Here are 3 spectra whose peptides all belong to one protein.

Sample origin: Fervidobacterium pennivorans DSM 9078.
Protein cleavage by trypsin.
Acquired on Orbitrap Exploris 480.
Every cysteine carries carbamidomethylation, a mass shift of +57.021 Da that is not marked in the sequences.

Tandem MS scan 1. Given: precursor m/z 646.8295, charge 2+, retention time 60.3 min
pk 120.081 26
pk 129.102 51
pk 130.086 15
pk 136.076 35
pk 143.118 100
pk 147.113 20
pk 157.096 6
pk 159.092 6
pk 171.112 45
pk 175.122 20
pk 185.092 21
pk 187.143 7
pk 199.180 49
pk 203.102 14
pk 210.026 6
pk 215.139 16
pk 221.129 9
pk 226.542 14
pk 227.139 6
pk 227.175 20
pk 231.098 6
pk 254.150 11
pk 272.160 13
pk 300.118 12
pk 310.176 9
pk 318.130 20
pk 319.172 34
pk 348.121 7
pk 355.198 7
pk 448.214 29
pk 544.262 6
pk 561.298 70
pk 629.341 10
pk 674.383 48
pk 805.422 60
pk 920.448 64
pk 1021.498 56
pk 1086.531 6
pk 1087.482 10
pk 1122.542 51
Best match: GITTDMIIEGSR
Confidence in the match: firm
Peak annotations: a(2) (143.118); b(2) (171.112); internal-TT-H2O (185.092); internal-IT-CO (187.143); internal-II-CO (199.180); internal-TT (203.102); internal-IT (215.139); internal-II (227.175); b(3)-H2O (254.150); b(3) (272.160); internal-TTD-H2O (300.118); internal-TTD (318.130); y(3) (319.172); internal-TDM (348.121); b(4)-H2O (355.198); y(4) (448.214); y(5) (561.298); y(6) (674.383); y(7) (805.422); y(8) (920.448); y(9) (1021.498); y(10) (1122.542)

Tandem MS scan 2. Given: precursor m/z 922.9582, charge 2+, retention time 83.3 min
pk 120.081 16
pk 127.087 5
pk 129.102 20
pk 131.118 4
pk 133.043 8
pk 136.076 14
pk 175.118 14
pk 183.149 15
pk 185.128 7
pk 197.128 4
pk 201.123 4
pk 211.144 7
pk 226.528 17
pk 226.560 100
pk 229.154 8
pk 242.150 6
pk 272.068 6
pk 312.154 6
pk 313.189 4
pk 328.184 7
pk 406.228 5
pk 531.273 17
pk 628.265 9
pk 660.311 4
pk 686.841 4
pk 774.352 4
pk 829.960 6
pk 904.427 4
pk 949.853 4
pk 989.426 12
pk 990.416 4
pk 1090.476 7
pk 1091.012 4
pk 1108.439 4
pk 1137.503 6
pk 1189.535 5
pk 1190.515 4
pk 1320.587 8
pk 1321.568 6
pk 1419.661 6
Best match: IAIQVMVTPYTHEDLD
Confidence in the match: firm
Peak annotations: immonium Y (136.076); b(2) (185.128); y(5) (628.265); y(13) 2+ (774.352); y(8) (989.426); y(9) (1090.476); y(10) (1189.535); y(11) (1320.587); y(12) (1419.661)

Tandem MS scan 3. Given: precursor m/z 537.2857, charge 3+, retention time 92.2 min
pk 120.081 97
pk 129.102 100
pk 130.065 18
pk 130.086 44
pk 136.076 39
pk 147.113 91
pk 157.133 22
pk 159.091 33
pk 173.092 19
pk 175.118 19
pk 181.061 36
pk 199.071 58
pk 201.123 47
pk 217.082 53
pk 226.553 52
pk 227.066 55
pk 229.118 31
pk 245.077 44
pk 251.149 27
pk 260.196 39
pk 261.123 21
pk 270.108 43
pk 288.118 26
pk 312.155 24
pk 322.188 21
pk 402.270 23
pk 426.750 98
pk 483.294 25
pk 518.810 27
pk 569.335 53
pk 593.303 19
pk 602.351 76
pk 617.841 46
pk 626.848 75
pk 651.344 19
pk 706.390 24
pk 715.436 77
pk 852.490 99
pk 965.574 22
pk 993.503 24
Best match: EDLDTAIHIAEAALK
Confidence in the match: firm
Peak annotations: y(1)-H2O (129.102); y(1)-NH3 (130.086); y(1) (147.113); internal-TA (173.092); internal-DL-CO (201.123); a(2) (217.082); b(2)-H2O (227.066); internal-DL (229.118); b(2) (245.077); internal-IH (251.149); y(2) (260.196); internal-DTA-H2O (270.108); internal-DTA (288.118); internal-AIH (322.188); y(4) (402.270); y(8) 2+ (426.750); y(9) 2+ (483.294); y(10) 2+ (518.810); y(11) 2+ (569.335); y(6) (602.351); y(12)-H2O 2+ (617.841); y(12) 2+ (626.848); y(7) (715.436); y(8) (852.490); y(9) (965.574)

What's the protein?
Uncharacterized protein (Ferpe_0829, H9UBQ2).

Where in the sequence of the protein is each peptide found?
IAIQVMVTPYTHEDLD (3-18), EDLDTAIHIAEAALK (15-29), GITTDMIIEGSR (84-95).

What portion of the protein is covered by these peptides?
Coverage 33% (39/117 residues).